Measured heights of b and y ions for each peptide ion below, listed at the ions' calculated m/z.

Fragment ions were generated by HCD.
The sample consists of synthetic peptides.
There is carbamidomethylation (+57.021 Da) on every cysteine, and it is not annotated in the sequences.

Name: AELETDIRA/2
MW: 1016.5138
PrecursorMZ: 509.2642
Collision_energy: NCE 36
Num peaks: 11
201.087 58 b2
246.156 7 y2
314.171 6 b3
359.240 100 y3
443.214 1 b4
474.267 12 y4
575.315 47 y5
704.357 56 y6
817.441 60 y7
928.473 4 b8
946.484 3 y8

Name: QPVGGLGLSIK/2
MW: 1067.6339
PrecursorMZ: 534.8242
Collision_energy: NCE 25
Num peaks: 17
147.113 19 y1
226.119 2 b2
260.197 8 y2
325.187 3 b3
347.229 28 y3
372.734 1 y8^2
422.269 50 y9^2
460.313 7 y4
470.795 8 y10^2
517.334 83 y5
630.419 22 y6
687.440 31 y7
744.461 100 y8
809.452 1 b9
843.530 31 y9
922.536 1 b10
940.583 1 y10

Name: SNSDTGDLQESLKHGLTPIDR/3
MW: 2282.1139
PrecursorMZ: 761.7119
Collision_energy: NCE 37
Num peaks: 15
175.119 100 y1
202.082 51 b2
454.751 14 y8^2
500.283 43 y4
601.330 25 y5
683.378 13 y12^2
714.414 14 y6
771.436 79 y7
803.949 22 y14^2
889.973 16 y16^2
908.495 81 y8
940.497 13 y17^2
1036.590 29 y9
1236.706 19 y11
1365.749 11 y12

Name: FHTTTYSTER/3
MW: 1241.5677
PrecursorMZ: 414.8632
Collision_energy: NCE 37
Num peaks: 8
175.119 100 y1
285.135 31 b2
304.162 12 y2
386.182 7 b3
405.209 18 y3
470.214 2 b8^2
492.241 39 y4
655.305 6 y5

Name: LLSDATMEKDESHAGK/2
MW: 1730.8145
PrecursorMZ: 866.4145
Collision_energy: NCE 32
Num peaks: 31
204.134 31 y2
227.175 43 b2
275.171 54 y3
314.207 7 b3
412.230 17 y4
429.234 10 b4
499.262 26 y5
500.271 13 b5
601.319 6 b6
616.782 18 y11^2
617.287 7 b11^2
628.305 24 y6
652.301 37 y12^2
709.814 20 y13^2
729.332 16 b13^2
743.332 25 y7
753.330 100 y14^2
764.851 10 b14^2
793.362 6 b15^2
809.872 35 y15^2
871.427 42 y8
1000.469 41 y9
1104.524 18 b10
1131.510 42 y10
1232.558 47 y11
1233.567 31 b11
1303.595 27 y12
1320.599 7 b12
1418.622 10 y13
1457.658 10 b13
1505.654 49 y14

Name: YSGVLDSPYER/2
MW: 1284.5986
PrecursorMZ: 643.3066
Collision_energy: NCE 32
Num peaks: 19
175.119 11 y1
251.103 23 b2
304.162 2 y2
308.124 27 b3
326.158 1 y5^2
407.193 10 b4
440.214 1 y7^2
467.225 2 y3
520.277 2 b5
564.278 24 y4
635.304 1 b6
651.310 92 y5
722.336 1 b7
766.337 69 y6
819.388 1 b8
879.421 100 y7
978.489 9 y8
1035.510 45 y9
1122.543 24 y10